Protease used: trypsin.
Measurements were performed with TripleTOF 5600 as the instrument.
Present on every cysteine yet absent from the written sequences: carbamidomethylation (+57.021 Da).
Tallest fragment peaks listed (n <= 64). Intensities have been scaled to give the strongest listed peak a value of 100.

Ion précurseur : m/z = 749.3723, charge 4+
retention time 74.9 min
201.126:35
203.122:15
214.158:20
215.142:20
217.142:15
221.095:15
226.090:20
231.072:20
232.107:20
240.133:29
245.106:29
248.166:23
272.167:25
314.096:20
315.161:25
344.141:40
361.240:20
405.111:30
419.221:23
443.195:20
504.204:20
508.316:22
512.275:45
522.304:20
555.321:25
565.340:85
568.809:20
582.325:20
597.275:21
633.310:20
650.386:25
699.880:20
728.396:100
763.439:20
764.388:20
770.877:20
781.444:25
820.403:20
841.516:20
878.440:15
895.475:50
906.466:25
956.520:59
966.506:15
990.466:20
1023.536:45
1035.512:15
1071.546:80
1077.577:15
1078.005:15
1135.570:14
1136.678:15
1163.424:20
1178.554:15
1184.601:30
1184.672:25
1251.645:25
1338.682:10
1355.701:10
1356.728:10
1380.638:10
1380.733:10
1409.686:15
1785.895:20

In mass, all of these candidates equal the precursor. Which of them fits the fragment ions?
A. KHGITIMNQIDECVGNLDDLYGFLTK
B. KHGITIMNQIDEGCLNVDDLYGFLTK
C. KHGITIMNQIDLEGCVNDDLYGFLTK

Best fit: A

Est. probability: 99%
Fragment annotation: y3 = 361.240, internal-DEC = 405.111, y4 = 508.316, b9^2 = 512.275, y5 = 565.340, b10^2 = 568.809, b6 = 650.386, y6 = 728.396, b7-H2O = 763.439, b13^2 = 770.877, b7 = 781.444, b14^2 = 820.403, b8-NH3 = 878.440, b8 = 895.475, y8 = 956.520, b9 = 1023.536, y9 = 1071.546, y10 = 1184.601, b11 = 1251.645, y12-NH3 = 1338.682, y12 = 1355.701